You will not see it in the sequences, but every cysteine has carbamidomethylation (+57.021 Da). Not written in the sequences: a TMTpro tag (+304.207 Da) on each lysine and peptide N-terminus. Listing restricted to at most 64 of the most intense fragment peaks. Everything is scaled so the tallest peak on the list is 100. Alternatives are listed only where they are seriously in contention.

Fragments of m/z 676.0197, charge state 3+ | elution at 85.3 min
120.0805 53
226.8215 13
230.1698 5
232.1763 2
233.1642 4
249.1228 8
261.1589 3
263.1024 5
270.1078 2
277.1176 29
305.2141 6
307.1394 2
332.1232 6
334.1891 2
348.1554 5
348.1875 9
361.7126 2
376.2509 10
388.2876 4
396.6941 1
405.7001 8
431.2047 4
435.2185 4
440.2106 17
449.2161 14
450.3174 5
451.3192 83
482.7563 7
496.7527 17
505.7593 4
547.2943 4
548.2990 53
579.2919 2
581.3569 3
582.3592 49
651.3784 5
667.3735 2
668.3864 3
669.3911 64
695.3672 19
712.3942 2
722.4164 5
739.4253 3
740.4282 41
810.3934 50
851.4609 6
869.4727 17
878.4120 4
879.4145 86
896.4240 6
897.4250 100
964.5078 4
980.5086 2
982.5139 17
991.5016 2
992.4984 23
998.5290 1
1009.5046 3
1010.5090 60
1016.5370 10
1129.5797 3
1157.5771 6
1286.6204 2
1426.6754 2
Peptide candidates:
1) AGDFDSLFEASMK (confidence 99%)
PTMs: only the fixed ones; Mass error: -0.1 ppm; Matched intensity: 83%; Bonds covered: 11 of 12; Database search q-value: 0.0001; Observed mass: 2025.037 Da; Stretches of unproven order: G2-D3
Explained peaks: {"120.0805": "imm F", "233.1642": "int(LF-CO)", "249.1228": "int(FE-CO)", "261.1589": "int(LF)", "263.1024": "int(DF)", "277.1176": "int(FE)", "305.2141": "whole tag", "348.1554": "int(FEA)", "361.7126": "y4-H2O 2+", "376.2509": "b1", "451.3192": "y1", "548.2990": "b3", "582.3592": "y2", "651.3784": "y3-H2O", "667.3735": "a4", "669.3911": "y3", "695.3672": "b4", "722.4164": "y4-H2O", "740.4282": "y4", "810.3934": "b5", "851.4609": "y5-H2O", "869.4727": "y5", "879.4145": "b6-H2O", "897.4250": "b6", "982.5139": "a7", "992.4984": "b7-H2O", "998.5290": "y6-H2O", "1010.5090": "b7", "1016.5370": "y6", "1129.5797": "a8", "1157.5771": "b8", "1286.6204": "b9", "1426.6754": "b11-H2O"}

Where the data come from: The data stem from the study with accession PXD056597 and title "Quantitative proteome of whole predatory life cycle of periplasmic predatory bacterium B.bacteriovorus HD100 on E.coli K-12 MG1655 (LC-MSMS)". Organism of origin: Bdellovibrio bacteriovorus HD100. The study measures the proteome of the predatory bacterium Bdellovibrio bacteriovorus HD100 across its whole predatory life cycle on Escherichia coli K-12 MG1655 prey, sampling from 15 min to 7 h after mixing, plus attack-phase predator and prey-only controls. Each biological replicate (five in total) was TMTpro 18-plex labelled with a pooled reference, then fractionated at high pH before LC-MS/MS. Recorded for this sample: strain: HD100 and K-12 MG1655; material: cell pellet; genotype: wild type; medium: Ca/HEPES buffer. The proteins had been digested by trypsin. MS/MS acquired on Orbitrap Fusion Lumos.